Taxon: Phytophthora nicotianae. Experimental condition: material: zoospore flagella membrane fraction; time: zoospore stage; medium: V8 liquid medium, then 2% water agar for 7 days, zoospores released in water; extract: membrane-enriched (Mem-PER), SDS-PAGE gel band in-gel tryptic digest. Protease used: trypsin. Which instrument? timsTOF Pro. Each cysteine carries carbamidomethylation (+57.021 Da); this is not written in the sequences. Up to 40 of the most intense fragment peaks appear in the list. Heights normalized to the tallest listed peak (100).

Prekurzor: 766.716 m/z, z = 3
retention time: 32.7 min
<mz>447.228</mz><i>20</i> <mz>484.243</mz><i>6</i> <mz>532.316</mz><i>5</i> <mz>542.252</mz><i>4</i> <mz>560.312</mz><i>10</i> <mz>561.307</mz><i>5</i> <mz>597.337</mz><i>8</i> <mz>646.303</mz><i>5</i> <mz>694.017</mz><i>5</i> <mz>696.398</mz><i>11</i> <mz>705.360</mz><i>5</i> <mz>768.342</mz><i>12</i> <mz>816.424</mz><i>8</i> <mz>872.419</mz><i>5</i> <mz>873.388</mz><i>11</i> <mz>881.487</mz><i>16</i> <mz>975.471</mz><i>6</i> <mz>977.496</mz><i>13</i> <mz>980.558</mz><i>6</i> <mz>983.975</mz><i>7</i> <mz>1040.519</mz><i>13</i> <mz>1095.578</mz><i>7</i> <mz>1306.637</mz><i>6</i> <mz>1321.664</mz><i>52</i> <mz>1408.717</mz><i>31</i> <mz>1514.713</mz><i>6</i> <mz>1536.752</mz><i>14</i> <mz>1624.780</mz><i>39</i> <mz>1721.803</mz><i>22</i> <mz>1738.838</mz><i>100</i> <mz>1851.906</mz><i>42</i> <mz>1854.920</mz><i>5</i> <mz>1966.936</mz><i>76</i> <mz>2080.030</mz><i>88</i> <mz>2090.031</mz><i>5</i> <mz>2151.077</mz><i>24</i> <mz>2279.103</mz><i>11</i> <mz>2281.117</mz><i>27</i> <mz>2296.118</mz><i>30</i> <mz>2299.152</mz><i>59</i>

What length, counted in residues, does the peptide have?
Residue count: 21.

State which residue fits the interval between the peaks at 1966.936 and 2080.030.
The gap is 113.094, which matches leucine or isoleucine (L/I), residue mass 113.084.

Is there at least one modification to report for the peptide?
The answer is no.

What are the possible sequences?
1) FALDINSESPEDVNAVLHEAK: very high, 99%

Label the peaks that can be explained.
484.24: y4+; 597.34: y5+; 696.40: y6+; 881.49: y8+; 980.56: y9+; 1095.58: y10+; 1321.66: y12+; 1408.72: y13+; 1624.78: y15+; 1738.84: y16+; 1851.91: y17+; 1966.94: y18+; 983.98: y18++; 2080.03: y19+; 1040.52: y19++; 694.02: y19+++; 2151.08: y20+; 447.23: b4+; 560.31: b5+; 1721.80: y16-NH3+; 975.47: y18-NH3++; 872.42: b8-H2O+; 873.39: b8-NH3+; 532.32: a5+